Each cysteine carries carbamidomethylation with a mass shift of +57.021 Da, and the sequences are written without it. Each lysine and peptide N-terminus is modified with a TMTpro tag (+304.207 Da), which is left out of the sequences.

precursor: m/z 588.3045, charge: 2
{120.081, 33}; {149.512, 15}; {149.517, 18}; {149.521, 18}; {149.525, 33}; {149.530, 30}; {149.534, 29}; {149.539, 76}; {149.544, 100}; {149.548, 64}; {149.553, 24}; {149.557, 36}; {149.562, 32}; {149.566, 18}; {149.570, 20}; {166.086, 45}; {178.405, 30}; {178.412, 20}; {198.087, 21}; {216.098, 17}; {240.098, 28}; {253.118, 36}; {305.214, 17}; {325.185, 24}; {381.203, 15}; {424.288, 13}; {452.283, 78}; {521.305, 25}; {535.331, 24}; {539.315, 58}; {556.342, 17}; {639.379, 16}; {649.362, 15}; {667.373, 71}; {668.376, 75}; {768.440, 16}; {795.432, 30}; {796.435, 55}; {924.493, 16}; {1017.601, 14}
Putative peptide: FSQQQSF [99%]
Modifications: only the fixed ones
Chemical formula: C47[13C]7H79N11[15N]2O16
Calculated monoisotopic mass: 1174.5943 Da
Mass error: +0.1 ppm
Cleavages seen: 6 of 6
Protein: Cdc42-interacting protein 4 (TRIP10, Q15642)
Residues: 67-73
Observed mass: 1174.594 Da
Residues the ladder does not order: none
Fragment ions:
imm. F 120.081
y1 166.086
y2 253.118
cleaved tag 305.214
a1 424.288
b1 452.283
b2-H2O 521.305
b2 539.315
a3 639.379
b3-H2O 649.362
b3 667.373
b4 795.432

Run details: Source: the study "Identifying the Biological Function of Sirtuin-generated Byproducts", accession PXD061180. Sample origin: Homo sapiens. Sample conditions: strain: HCT116; material: cell lysate; extract: soluble fraction after 48-58 °C heat gradient; multiplexed treatments: water control, O-acetyl-ADP-ribose, ADP-ribose, nicotinamide, NAD, AMP (1 mM each). Enzyme: trypsin. Instrument used: Orbitrap Fusion Lumos. Fragmentation used: HCD.